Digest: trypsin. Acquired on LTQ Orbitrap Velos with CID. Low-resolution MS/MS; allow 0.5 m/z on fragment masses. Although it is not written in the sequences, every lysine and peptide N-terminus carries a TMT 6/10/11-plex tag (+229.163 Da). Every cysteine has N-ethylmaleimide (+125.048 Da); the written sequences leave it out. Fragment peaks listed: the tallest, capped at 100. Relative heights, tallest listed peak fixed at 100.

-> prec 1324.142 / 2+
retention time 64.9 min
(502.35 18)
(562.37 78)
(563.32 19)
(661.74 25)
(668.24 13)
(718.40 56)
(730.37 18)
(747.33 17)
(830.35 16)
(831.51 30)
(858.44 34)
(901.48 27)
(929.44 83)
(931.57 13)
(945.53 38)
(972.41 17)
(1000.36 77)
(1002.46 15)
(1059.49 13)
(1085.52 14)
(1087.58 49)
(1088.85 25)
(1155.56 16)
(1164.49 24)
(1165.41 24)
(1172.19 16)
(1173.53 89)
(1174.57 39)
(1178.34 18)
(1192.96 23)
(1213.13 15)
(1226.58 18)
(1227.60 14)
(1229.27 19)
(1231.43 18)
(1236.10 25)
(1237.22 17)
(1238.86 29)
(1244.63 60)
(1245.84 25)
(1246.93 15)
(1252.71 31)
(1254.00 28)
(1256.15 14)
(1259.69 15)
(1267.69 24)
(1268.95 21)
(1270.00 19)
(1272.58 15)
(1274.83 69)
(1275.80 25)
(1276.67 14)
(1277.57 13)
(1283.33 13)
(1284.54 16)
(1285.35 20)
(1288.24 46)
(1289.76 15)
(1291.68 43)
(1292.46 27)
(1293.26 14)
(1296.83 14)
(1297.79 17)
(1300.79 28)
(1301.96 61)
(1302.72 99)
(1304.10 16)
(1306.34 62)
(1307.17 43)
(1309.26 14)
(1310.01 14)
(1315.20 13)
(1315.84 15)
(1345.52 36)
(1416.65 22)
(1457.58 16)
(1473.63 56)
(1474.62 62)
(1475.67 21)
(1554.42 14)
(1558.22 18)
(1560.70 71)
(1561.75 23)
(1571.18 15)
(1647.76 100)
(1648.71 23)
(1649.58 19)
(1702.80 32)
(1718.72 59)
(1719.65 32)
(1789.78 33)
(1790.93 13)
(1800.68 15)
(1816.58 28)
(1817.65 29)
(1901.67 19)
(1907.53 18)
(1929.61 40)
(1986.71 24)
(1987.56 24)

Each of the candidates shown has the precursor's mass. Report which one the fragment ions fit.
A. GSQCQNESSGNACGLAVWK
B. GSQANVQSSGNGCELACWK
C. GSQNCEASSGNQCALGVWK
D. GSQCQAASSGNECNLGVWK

Answer D: GSQCQAASSGNECNLGVWK.

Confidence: firm, 99%
Annotated peaks: 562.37 [y2], 718.40 [y4], 831.51 [y5], 945.53 [y6], 1173.53 [y7], 1302.72 [y8], 1416.65 [y9], 1473.63 [y10], 1560.70 [y11], 1647.76 [y12], 1718.72 [y13], 1789.78 [y14], 502.35 [b3], 730.37 [b4], 858.44 [b5], 929.44 [b6], 1000.36 [b7], 1087.58 [b8], 1231.43 [b10], 1345.52 [b11], 1474.62 [b12], 1702.80 [b13], 1816.58 [b14], 1929.61 [b15], 1986.71 [b16], 1155.56 [y7-H2O], 1284.54 [y8-H2O], 1457.58 [b12-NH3], 830.35 [a5], 901.48 [a6], 972.41 [a7], 1059.49 [a8], 1315.20 [precursor-H2O^2+], 563.32 [y2 isotope], 1475.67 [b12 isotope], 1561.75 [y11 isotope], 1648.71 [y12 isotope], 1719.65 [y13 isotope], 1790.93 [y14 isotope], 1817.65 [b14 isotope], 1987.56 [b16 isotope]